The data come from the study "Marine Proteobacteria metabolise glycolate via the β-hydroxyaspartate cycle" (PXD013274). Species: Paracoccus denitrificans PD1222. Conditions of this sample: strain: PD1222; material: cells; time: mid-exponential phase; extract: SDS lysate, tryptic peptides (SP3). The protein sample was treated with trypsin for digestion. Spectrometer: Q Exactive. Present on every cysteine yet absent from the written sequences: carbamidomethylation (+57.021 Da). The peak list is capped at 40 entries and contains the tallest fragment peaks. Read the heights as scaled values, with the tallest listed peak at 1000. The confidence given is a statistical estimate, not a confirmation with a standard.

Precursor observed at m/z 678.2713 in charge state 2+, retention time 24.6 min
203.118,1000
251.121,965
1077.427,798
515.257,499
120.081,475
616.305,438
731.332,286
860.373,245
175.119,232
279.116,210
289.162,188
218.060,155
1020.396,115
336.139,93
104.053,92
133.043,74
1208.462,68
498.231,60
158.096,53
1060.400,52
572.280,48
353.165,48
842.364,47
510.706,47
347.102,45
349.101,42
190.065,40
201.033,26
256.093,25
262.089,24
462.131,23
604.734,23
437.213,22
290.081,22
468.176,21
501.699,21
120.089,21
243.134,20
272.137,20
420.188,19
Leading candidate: FMGCEDTPENR, probability 99%
PTMs: only the fixed ones | Molecular formula: C54H82N16O21S2 | Monoisotopic mass: 1354.5282 Da | Intensity explained: 80% | From protein: Short-chain dehydrogenase/reductase SDR (Pden_1255, A1B1G6) | Organism: Paracoccus denitrificans | Precursor neutral mass: 1354.528 Da | Order not shown by the fragments: P8-E9
Matched peaks: 104.053 = imm M | 120.081 = imm F | 133.043 = imm C(cam) | 175.119 = y1 | 190.065 = int GC-CO | 218.060 = int GC | 251.121 = a2 | 272.137 = y2-NH3 | 279.116 = b2 | 289.162 = y2 | 290.081 = int CE | 336.139 = b3 | 347.102 = int GCE | 349.101 = int MGC | 462.131 = int GCED | 498.231 = y4-NH3 | 501.699 = y8-H2O²⁺ | 510.706 = y8²⁺ | 515.257 = y4 | 604.734 = y10²⁺ | 616.305 = y5 | 731.332 = y6 | 842.364 = y7-H2O | 860.373 = y7 | 1020.396 = y8 | 1060.400 = y9-NH3 | 1077.427 = y9 | 1208.462 = y10